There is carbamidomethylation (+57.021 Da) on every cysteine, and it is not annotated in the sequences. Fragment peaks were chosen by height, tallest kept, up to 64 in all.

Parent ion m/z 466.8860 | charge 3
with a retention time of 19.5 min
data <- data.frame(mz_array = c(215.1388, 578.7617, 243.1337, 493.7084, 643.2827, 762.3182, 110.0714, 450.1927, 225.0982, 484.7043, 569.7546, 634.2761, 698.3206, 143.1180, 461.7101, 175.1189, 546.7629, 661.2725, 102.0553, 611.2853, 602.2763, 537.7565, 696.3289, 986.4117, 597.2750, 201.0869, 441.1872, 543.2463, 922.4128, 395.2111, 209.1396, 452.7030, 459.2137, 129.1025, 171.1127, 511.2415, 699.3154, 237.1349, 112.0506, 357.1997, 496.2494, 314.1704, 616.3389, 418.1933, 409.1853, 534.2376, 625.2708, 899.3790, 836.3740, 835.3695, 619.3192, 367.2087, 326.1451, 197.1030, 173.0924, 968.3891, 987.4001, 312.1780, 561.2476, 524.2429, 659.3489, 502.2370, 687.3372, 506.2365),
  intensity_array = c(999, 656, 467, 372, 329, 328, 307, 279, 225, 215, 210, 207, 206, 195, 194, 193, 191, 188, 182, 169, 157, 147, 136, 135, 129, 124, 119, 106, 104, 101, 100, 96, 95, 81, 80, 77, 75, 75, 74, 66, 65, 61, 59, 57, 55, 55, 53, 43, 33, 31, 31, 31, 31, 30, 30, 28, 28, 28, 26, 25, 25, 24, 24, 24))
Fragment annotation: 175.1189 y1 | 312.1780 y2 | 459.2137 y3 | 661.2725 y5 | 762.3182 y6 | 899.3790 y7 | 450.1927 y7 2+ | 986.4117 y8 | 493.7084 y8 2+ | 543.2463 y9 2+ | 578.7617 y10 2+ | 643.2827 y11 2+ | 243.1337 b2 | 314.1704 b3 | 597.2750 y5-CH4SO | 698.3206 y6-CH4SO | 418.1933 y7-CH4SO 2+ | 441.1872 y7-H2O 2+ | 922.4128 y8-CH4SO | 461.7101 y8-CH4SO 2+ | 484.7043 y8-H2O 2+ | 511.2415 y9-CH4SO 2+ | 534.2376 y9-H2O 2+ | 546.7629 y10-CH4SO 2+ | 569.7546 y10-H2O 2+ | 611.2853 y11-CH4SO 2+ | 634.2761 y11-H2O 2+ | 619.3192 b6-H2O | 215.1388 a2 | 143.1180 internal-AV-CO | 171.1127 internal-AV | 173.0924 internal-EA-CO | 197.1030 internal-SH-CO | 201.0869 internal-EA | 225.0982 internal-SH | 326.1451 internal-SHT | 102.0553 imm(E) | 110.0714 imm(H)
Possible peptides:
  LEAVSHTSDM[Oxidation]HR | 0.99
PTMs: oxidation on M10
Molecular formula: C56H91N19O21S
Error: +0.3 ppm
Matched intensity: 82%
Protein match: Adenylyl cyclase-associated protein 1 (CAP1, Q01518)
Residues: 18-29
Organism: Homo sapiens
Precursor neutral mass: 1397.636 Da
Order not fixed by the main ion series: S8-D9

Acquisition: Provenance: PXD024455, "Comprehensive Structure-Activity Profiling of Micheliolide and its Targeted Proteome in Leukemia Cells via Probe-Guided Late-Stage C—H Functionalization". Sample: Homo sapiens. Sample details: strain: M9-ENL1; material: cell lysate; extract: neutravidin pull-down with biotinylated micheliolide probe. Enzyme: trypsin. MS/MS on Q Exactive Plus, fragmentation by HCD.